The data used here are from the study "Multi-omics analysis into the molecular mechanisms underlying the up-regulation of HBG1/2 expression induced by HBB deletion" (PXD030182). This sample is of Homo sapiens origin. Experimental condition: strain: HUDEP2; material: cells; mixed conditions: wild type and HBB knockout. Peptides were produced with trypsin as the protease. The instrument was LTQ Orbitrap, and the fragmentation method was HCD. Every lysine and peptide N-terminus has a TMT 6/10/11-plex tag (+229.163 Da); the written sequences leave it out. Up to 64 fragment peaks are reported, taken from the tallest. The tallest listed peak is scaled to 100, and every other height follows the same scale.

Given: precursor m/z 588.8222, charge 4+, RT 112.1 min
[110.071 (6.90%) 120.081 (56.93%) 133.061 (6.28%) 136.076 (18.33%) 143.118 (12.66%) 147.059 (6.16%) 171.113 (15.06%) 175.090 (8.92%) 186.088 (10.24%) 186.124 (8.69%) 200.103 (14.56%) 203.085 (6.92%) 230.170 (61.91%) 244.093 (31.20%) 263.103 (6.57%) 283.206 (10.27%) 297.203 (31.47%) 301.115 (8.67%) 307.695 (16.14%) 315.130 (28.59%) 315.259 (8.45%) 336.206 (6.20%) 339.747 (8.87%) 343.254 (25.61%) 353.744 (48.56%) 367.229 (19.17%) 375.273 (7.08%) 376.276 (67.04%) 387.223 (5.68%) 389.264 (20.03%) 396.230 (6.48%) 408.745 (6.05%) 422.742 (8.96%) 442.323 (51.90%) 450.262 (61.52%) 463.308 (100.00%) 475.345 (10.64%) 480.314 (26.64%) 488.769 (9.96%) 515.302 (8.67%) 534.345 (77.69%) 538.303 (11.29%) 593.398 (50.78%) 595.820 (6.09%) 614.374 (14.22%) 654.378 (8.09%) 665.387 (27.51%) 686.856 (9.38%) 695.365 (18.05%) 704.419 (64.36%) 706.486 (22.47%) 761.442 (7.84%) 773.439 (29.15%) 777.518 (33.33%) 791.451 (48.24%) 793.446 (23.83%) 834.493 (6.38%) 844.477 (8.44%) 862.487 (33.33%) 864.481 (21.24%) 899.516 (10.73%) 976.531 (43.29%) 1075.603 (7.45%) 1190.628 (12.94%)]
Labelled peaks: 120.081 is imm. F; 143.118 is int AV-CO; 171.113 is int AV; 175.090 is int AM-CO; 186.088 is int AN; 200.103 is int QA; 203.085 is int AM; 230.170 is tag ion; 244.093 is int DQ; 263.103 is int FD; 315.130 is int DQA; 315.259 is a1; 343.254 is b1; 376.276 is y1; 442.323 is b2; 463.308 is y2; 534.345 is y3; 665.387 is y4; 704.419 is b4; 773.439 is b5-H2O; 791.451 is b5; 793.446 is y6; 834.493 is a6; 844.477 is b6-H2O; 862.487 is b6; 864.481 is y7; 976.531 is b7; 1075.603 is b8; 1190.628 is b9
What it could be: {"IVFDSANVDQAVAGAMASK": "99%"}
Modifications: only the fixed ones | Formula: C97[13C]8H172N24[15N]2O32S | Precursor mass error: +1.5 ppm | Bond coverage: 14 of 18 | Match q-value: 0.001 | Measured neutral mass: 2351.260 Da | Specificity: one end was not made by the enzyme | Stretches of unproven order: F3-D4, Q10-V12, G14-A15